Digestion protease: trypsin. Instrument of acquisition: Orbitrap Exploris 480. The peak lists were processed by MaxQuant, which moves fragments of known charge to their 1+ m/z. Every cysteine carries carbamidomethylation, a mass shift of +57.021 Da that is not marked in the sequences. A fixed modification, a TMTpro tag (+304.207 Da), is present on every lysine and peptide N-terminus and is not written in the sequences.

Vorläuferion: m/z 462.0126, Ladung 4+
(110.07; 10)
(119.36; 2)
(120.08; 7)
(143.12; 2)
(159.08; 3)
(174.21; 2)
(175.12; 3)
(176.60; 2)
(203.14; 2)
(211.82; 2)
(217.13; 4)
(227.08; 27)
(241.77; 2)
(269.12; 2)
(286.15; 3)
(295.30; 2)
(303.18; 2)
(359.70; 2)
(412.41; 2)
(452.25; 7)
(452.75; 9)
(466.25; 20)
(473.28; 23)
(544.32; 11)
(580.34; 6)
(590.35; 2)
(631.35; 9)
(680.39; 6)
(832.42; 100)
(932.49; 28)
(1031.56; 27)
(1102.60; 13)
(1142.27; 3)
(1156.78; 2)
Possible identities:
1. GFAHDVVALSAGIQR, 99%
Calculated mass: 1844.0229 Da | Precursor mass error: -0.9 ppm | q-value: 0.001 | Precursor neutral mass: 1844.021 Da | Order taken from the database: G1-A3, H4-D5, V7-L9, G12-I13
Peaks accounted for: 110.07 is imm(H), 120.08 is imm(F), 159.08 is int SA, 175.12 is y1, 286.15 is y2-17, 303.18 is y2, 466.25 is b6(2+), 473.28 is y4, 544.32 is y5, 580.34 is b3, 631.35 is y6, 832.42 is b5